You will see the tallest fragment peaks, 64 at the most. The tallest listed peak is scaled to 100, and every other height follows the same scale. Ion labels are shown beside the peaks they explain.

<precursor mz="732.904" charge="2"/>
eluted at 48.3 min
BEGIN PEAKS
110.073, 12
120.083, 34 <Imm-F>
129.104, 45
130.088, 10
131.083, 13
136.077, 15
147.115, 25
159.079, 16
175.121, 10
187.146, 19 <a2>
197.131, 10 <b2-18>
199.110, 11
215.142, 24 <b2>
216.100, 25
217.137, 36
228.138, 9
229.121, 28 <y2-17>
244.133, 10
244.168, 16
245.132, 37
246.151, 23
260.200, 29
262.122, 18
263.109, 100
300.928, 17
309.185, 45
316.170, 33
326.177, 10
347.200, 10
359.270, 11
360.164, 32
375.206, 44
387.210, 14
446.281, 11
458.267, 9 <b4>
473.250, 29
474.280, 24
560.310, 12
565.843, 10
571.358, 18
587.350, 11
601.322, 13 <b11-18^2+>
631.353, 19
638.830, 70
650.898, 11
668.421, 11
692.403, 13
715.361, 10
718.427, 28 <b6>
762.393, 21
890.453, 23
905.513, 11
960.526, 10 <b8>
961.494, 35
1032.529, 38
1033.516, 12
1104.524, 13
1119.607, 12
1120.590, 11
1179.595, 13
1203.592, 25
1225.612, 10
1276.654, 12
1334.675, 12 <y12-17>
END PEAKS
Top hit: ITDKLFNQGTTNL, 90%
Chemical formula: C64H105N17O22
Monoisotopic mass: 1463.7620 Da
Matched intensity: 14%
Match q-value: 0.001
Organism: Leuconostoc gasicomitatum
Residues the ladder does not order: I1-T2, D3-K4, L5-F6, N7-Q8, G9-L13

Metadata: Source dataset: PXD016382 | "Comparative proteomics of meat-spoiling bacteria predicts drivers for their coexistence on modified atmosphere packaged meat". Conditions of this sample: material: bacterial cells; medium: meat simulation medium; time: exponential growth phase. Proteolysis: trypsin. The fragmentation method was HCD, and the measurements were made on Q Exactive HF-X.